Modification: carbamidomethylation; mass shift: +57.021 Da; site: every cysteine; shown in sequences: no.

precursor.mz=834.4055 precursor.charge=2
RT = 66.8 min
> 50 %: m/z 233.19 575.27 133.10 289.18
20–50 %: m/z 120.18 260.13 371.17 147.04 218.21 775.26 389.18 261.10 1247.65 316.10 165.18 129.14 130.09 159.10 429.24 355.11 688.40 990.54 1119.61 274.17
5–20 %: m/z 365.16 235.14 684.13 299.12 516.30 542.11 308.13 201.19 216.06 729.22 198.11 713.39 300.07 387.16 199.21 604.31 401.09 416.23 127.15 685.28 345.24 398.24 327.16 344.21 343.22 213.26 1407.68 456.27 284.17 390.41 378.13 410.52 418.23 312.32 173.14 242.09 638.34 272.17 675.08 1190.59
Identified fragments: 120.18 = immonium F, 129.14 = y1-H2O, 147.04 = y1, 159.10 = immonium W, 233.19 = a2, 242.09 = y2-H2O, 260.13 = y2, 371.17 = y3-H2O, 389.18 = y3, 575.27 = y4, 688.40 = y5, 775.26 = y6 or b7-NH3, 990.54 = y8, 1119.61 = y9, 1190.59 = y10, 1247.65 = y11, 1407.68 = y12
Candidate: LFCGAENTSLWELK
Certainty: 0.99
Modified residues: only the fixed ones
Calculated mass: 1666.8025 Da
Error: -3.6 ppm
Share of listed intensity explained: 41%
Protein: CCAAT/enhancer-binding protein zeta (CEBPZ, Q03701)
Protein's organism: Homo sapiens
Observed mass: 1666.796 Da
Order not fixed by the main ion series: L1-F2, N7-S9

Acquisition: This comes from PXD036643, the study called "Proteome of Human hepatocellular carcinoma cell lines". Species sampled: Homo sapiens. Sample conditions: run type: fraction series; strain: HCCLM3; material: cultured cells; health: hepatocellular carcinoma; medium: DMEM with 10% fetal bovine serum; extract: whole-cell lysate tryptic peptides, high-pH reversed-phase fractionated; fraction: 6. The protein sample was treated with trypsin for digestion. Instrument and fragmentation method: Q Exactive HF, HCD. Fragment tolerance: 0.5 m/z.